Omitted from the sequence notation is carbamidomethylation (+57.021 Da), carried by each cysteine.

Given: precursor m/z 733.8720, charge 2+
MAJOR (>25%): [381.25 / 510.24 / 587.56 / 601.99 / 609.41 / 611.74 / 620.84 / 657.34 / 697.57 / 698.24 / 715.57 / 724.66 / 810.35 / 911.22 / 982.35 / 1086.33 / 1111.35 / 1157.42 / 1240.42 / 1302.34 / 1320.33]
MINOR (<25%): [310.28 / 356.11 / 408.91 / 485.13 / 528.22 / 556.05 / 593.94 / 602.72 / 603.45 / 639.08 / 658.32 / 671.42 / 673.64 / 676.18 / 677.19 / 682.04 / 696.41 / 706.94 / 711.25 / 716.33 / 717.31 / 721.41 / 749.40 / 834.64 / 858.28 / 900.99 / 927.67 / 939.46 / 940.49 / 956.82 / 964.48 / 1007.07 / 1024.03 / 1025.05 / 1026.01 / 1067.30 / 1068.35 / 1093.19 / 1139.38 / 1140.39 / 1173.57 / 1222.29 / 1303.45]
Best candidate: LLEEATNSVEAYK
Est. probability: 0.99
Mods: none
Monoisotopic mass: 1465.7300 Da
Bond coverage: 12 of 12
Residues the ladder does not order: none
Ion assignments: 1240.42 [y11] | 911.22 [y8] | 1320.33 [b12] | 982.35 [y9] | 1111.35 [y10] | 510.24 [y4] | 724.66 [precursor-H2O^2+] | 620.84 [y11^2+] | 810.35 [y7] | 657.34 [b6] | 1157.42 [b11] | 1086.33 [b10] | 609.41 [y5] | 381.25 [y3] | 1139.38 [b11-H2O] | 696.41 [y6] | 310.28 [y2] | 939.46 [b9-H2O] | 677.19 [y12^2+] | 1068.35 [b10-H2O] | 556.05 [b5] | 858.28 [b8] | 658.32 [b6 isotope] | 485.13 [b4] | 356.11 [b3] | 639.08 [b6-H2O] | 528.22 [a5]

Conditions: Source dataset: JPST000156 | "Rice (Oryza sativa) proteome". Sample source (organism): Oryza sativa. Experimental condition: material: undifferentiated cultured cells; extract: tryptic digest; fraction: SCX fraction 2. The enzyme used for digestion was trypsin. The instrument in this experiment was LTQ Orbitrap. Fragment tolerance: 0.5 m/z.